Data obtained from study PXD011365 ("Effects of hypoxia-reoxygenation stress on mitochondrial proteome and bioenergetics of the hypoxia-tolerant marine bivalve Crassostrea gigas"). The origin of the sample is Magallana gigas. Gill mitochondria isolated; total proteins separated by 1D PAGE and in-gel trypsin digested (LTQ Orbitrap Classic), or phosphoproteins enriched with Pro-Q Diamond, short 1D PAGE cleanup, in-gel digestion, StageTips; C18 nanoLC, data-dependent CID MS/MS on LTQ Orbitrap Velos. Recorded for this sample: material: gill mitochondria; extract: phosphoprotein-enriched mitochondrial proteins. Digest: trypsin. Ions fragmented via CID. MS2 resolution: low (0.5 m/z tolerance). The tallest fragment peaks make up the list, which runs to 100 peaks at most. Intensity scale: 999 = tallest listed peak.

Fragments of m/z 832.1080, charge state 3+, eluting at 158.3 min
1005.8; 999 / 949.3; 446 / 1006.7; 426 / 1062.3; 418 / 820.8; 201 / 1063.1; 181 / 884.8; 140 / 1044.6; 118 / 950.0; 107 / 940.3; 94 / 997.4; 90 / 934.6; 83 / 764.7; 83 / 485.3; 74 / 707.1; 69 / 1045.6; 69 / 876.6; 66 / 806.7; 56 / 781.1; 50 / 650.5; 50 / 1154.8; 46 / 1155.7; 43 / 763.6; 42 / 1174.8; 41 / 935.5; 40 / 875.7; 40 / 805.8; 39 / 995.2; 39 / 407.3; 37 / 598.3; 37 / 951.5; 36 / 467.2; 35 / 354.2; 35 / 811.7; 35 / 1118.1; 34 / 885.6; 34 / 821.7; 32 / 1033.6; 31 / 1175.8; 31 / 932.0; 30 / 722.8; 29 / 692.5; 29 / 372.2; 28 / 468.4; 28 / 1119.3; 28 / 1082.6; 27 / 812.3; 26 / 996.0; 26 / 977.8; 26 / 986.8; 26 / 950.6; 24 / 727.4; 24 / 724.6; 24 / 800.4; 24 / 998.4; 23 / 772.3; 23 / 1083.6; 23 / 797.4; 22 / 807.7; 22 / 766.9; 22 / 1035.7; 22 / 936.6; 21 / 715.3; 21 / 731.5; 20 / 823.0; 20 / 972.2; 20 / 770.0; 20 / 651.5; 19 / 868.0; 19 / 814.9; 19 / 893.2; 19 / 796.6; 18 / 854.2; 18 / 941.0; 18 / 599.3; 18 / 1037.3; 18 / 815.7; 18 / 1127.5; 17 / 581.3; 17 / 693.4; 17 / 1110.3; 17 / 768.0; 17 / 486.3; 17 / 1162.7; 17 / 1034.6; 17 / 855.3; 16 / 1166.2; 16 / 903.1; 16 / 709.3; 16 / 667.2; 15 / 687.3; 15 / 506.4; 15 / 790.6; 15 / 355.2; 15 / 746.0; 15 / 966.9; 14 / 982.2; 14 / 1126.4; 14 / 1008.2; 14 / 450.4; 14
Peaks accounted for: y3 at 407.3, y5 at 692.5, y7 at 934.6, y8 at 1033.6, y10²⁺ at 650.5, y11²⁺ at 707.1, y12²⁺ at 763.6, y13²⁺ at 820.8, y14²⁺ at 884.8, y15²⁺ at 949.3, y16²⁺ at 1005.8, y17²⁺ at 1062.3, y19²⁺ at 1154.8, b4 at 372.2, b5 at 485.3, b7 at 727.4, b10 at 1082.6, b13²⁺ at 731.5, b14²⁺ at 781.1, b17²⁺ at 995.2, b18²⁺ at 1044.6, b20²⁺ at 1174.8, y15-H2O²⁺ at 940.3, b5-H2O at 467.2, b9-H2O at 951.5, b5 iso1 at 486.3, y5 iso1 at 693.4, y7 iso1 at 935.5, y8 iso1 at 1034.6, b10 iso1 at 1083.6
First choice: ADGQILEQNIIHEVQNWVFLK 99%
Chemical formula: C114H176N30O33
Calculated mass: 2493.3016 Da
Explained intensity: 57%
Bond coverage: 15 of 20
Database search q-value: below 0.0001
From protein: Protein kinase domain-containing protein (A0A8W8MGK9)
Measured neutral mass: 2493.302 Da